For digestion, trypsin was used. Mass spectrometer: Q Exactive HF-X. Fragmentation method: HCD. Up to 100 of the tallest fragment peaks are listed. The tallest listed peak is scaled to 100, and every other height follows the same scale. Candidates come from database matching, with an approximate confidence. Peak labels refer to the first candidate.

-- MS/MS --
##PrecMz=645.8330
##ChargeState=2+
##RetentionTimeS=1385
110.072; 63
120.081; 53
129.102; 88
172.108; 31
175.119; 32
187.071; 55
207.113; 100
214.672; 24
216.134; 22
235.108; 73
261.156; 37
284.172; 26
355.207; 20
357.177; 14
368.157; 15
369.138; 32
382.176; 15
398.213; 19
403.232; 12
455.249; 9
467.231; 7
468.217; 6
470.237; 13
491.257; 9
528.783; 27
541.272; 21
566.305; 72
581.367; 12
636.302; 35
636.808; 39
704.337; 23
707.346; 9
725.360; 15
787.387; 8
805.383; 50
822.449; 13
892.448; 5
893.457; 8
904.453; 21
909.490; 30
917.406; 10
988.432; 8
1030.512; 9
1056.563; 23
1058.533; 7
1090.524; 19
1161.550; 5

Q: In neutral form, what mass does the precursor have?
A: 1289.651 Da = 2 × (m/z − 1.00728).

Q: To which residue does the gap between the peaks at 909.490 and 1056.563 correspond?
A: It works out to 147.073, which fits phenylalanine (F) (residue mass 147.068).

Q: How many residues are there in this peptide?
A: Peptide length = 11 residues.

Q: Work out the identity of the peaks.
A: 207.113: a2, 129.102: y1-H2O, 235.108: b2, 566.305: y5, 110.072: imm(H), 120.081: imm(F), 805.383: b7-NH3, 261.156: y2, 909.490: y8, 528.783: y9++, 1056.563: y9, 216.134: internal-SK, 398.213: y3, 382.176: b3, 725.360: b6, 455.249: y8++, 1030.512: b9, 707.346: b6-H2O, 893.457: b8

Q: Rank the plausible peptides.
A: {"SFFSKQPAHNK": 0.99}